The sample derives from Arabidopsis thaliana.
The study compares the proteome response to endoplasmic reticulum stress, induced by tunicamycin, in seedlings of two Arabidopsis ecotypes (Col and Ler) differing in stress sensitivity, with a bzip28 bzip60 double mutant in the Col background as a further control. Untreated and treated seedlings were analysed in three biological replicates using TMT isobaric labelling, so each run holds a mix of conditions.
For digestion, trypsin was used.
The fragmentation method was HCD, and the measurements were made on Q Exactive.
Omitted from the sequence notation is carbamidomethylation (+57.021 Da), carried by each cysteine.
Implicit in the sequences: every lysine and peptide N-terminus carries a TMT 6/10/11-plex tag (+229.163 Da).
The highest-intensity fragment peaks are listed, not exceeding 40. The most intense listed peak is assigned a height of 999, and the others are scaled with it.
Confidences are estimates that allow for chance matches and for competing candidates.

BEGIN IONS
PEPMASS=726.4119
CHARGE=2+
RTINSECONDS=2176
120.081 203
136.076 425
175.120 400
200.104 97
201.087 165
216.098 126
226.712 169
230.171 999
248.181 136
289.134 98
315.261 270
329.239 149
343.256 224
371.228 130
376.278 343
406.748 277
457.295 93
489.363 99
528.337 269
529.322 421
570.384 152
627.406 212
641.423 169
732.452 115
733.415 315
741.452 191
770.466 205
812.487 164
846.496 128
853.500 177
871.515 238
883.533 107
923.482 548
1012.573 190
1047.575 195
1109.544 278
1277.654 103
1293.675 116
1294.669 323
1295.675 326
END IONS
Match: IADFGLSNVMR
Conf.: firm
Mods: only the fixed ones; Chemical formula: C61[13C]4H107N16[15N]O18S; Theoretical neutral mass: 1450.7805 Da; Mass error: +19.8 ppm; Explained intensity: 44%; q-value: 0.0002; Measured neutral mass: 1450.809 Da; Residues whose order the peaks leave open: A2-D3, F4-G5, S7-N8, V9-M10
What each peak is: y_1 (175.12); y_8 (923.48); y_10 (1109.54); b_1 (343.26); b_3 (529.32); b_5 (733.42); b_6 (846.50); b_8 (1047.58); y_2-NH3 (289.13); a_1 (315.26); F immonium (120.08); whole tag (230.17)